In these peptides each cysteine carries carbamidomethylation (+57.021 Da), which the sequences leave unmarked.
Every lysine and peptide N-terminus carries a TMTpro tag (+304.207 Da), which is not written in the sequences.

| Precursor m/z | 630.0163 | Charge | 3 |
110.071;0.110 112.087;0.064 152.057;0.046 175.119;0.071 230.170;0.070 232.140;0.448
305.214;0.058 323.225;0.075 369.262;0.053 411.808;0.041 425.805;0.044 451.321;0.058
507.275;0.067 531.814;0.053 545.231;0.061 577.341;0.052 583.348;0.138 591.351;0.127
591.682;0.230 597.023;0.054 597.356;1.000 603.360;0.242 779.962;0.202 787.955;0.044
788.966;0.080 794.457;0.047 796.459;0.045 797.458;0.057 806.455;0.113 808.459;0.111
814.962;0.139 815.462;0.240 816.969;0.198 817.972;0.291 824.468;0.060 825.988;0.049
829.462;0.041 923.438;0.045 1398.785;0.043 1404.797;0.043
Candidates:
  KLPAARS(+79.97)EDGR, confident
PTMs: phosphorylation on S7
Calculated monoisotopic mass: 1887.0225 Da
Error: +2.4 ppm
Matched intensity: 42%
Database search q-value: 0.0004
Protein: 1-phosphatidylinositol 4,5-bisphosphate phosphodiesterase delta-3 (PLCD3, Q8N3E9)
Location: 483-493
Organism: Homo sapiens
Precursor neutral mass: 1887.027 Da
Stretches of unproven order: P3-D9
Assigned peaks: y1 = 175.119, y2 = 232.140, b1++ = 369.262, b2++ = 425.805, y5-H3PO4 = 545.231, b9-H3PO4++ = 779.962, b10-H3PO4++ = 808.459, precursor-H3PO4+++ = 597.356, Imm-R-NH3 = 112.087, cleaved tag = 305.214

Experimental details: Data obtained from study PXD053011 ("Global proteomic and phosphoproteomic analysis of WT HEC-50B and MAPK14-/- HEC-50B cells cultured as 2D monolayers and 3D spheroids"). The sample comes from Homo sapiens. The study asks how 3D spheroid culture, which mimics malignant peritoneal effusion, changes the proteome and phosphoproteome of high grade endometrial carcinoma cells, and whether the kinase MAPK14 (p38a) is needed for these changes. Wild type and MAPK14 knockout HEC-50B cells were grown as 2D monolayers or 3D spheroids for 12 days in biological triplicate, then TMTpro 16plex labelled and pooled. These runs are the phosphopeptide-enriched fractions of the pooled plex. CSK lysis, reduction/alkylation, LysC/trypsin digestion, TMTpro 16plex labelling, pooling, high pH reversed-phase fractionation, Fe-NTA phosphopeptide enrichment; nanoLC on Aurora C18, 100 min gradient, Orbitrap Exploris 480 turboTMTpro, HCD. Conditions of this sample: strain: HEC-50B; material: cells; time: 12 days culture; extract: phosphopeptides (Fe-NTA enrichment); mixed conditions: wild type and MAPK14 knockout, 2D monolayer and 3D spheroid; fraction: 2. Proteins were digested with trypsin. Peptides were fragmented with HCD and the spectra were recorded on Orbitrap Exploris 480.